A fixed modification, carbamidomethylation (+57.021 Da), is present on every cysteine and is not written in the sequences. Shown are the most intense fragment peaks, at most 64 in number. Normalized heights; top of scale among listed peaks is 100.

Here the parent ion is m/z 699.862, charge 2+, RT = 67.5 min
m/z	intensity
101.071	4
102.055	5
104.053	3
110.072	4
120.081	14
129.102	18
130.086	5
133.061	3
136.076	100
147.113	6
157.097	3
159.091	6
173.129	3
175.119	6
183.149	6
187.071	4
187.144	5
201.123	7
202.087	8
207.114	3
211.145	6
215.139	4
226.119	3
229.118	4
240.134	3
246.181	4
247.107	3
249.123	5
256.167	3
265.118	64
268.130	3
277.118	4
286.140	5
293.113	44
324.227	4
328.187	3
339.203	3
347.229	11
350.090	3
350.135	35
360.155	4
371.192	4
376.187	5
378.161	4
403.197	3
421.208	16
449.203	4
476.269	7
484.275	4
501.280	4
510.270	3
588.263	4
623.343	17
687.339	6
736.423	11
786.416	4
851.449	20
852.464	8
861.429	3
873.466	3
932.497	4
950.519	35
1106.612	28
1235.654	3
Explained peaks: {"147.113": "y1", "246.181": "y2", "347.229": "y3", "476.269": "y4", "623.343": "y5", "736.423": "y6", "851.449": "y7", "950.519": "y8", "1106.612": "y10", "1235.654": "y11", "293.113": "b2", "350.135": "b3", "449.203": "b4", "129.102": "y1-H2O", "130.086": "y1-NH3", "265.118": "a2", "421.208": "a4", "157.097": "internal-GV", "173.129": "internal-TV-CO", "187.071": "internal-EG", "201.123": "internal-TV", "229.118": "internal-DI", "249.123": "internal-FQ(+0.98)-CO", "256.167": "internal-GVV", "268.130": "internal-EGV-H2O", "277.118": "internal-FQ(+0.98)", "286.140": "internal-EGV", "328.187": "internal-VDI", "371.192": "internal-GVVD", "376.187": "internal-DIF", "102.055": "imm. E", "120.081": "imm. F", "136.076": "imm. Y"}
Shortlist: {"YEGVVDIFQ(+0.98)TVK": "very high, 99%"}
Modified residues: deamidation on Q9
Calculated monoisotopic mass: 1397.7078 Da
Share of listed intensity explained: 79%
Neutral mass: 1397.709 Da
Order taken from the database: none

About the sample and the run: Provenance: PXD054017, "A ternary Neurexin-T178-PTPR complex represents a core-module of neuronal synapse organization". The study's record names Mus musculus and Rattus norvegicus. The digesting enzyme was trypsin.